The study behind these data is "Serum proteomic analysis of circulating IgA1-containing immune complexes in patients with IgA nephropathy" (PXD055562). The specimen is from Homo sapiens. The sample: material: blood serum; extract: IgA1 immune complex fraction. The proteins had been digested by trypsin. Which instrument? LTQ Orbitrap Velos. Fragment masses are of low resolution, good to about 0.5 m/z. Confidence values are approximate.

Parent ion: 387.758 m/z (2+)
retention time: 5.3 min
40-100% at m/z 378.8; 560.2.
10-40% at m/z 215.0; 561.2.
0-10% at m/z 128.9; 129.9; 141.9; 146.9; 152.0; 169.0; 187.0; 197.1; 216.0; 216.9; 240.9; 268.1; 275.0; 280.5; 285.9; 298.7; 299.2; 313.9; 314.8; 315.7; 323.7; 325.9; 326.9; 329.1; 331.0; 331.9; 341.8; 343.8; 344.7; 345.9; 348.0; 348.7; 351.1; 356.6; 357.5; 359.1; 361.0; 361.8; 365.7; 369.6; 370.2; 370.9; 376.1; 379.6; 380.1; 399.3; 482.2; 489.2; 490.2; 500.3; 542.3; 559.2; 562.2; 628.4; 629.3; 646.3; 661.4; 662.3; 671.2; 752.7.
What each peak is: 378.8 (p-H2O^2); 560.2 (y5); 215.0 (b2); 561.2 (y5 iso1); 187.0 (a2); 661.4 (y6); 489.2 (y4); 268.1 (b3-H2O); 376.1 (y3); 280.5 (y5^2); 146.9 (y1); 542.3 (y5-H2O); 628.4 (b6); 128.9 (y1-H2O); 662.3 (y6 iso1); 500.3 (b5); 490.2 (y4 iso1)
Interpretation: LTALTKK, 99%
Mods: none; Calculated monoisotopic mass: 773.5011 Da; Share of listed intensity explained: 66%; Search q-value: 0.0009; Measured neutral mass: 773.501 Da